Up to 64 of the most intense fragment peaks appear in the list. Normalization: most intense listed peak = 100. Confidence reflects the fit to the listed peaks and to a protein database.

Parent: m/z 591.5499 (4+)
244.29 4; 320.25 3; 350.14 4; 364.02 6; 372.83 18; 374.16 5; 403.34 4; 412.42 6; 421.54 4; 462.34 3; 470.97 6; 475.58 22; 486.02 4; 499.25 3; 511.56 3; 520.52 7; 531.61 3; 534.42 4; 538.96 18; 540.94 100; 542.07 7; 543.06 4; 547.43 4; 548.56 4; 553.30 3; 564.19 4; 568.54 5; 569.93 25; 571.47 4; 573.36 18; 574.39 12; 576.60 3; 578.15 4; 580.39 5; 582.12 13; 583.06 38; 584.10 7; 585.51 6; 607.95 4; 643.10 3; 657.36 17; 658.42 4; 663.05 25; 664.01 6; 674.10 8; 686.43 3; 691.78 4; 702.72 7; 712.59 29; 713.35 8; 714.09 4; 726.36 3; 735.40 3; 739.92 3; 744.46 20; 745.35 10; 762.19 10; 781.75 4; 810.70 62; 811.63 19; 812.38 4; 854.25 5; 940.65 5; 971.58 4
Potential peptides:
#1 KSVSPSASPVVC[Carbamidomethyl]YQANRDELR: 0.90
Mods: carbamidomethylation on C12
Chemical formula: C99H163N31O34S
Calculated mass: 2362.1699 Da
Error: +0.2 ppm
Intensity explained: 58%
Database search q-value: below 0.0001
Neutral mass: 2362.170 Da
Peaks accounted for: b8++ 372.83, y11+++ 475.58, b5 499.25, y13+++ 540.94, y14+++ 569.93, y9++ 583.06, b7 657.36, b7 M+1 658.42, y10++ 663.05, y11++ 712.59, b8-H2O 726.36, b8 744.46, b8 M+1 745.35, y12++ 762.19, y13++ 810.70, b10 940.65

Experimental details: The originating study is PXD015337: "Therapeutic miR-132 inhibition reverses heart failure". Sampled organism(s): Rattus norvegicus. Sample conditions: material: neonatal rat cardiomyocytes, membrane protein fraction. The enzyme used for digestion was trypsin. Instrument = Orbitrap Fusion Lumos. Fragment m/z values are accurate only to about 0.5.